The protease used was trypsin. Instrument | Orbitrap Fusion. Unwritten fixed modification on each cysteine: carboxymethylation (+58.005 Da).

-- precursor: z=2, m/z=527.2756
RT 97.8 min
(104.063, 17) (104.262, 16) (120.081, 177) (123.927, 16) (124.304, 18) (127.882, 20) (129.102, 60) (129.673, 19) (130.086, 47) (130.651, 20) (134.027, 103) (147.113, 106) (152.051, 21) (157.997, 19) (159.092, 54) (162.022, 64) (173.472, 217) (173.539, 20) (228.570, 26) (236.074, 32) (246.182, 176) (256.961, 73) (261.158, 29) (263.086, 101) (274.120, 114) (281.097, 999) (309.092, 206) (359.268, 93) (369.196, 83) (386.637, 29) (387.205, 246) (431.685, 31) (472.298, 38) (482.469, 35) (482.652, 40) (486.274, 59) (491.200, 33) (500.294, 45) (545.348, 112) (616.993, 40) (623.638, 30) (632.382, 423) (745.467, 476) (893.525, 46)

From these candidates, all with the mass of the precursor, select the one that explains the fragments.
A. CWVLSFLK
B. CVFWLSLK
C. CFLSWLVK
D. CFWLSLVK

C (CFLSWLVK). Matches (b and y ions) = 1 for A, 1 for B, 7 for C and 5 for D.

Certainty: near certain, 99%
Fragment ions: Imm-F (120.081), y1-H2O (129.102), y1-NH3 (130.086), a1 (134.027), y1 (147.113), Imm-W (159.092), y2 (246.182), internal-SW (274.120), a2 (281.097), b2 (309.092), y3 (359.268), internal-LSW-H2O (369.196), internal-LSW (387.205), internal-SWLV (486.274), b4-H2O (491.200), internal-LSWL (500.294), y4 (545.348), y5 (632.382), y6 (745.467)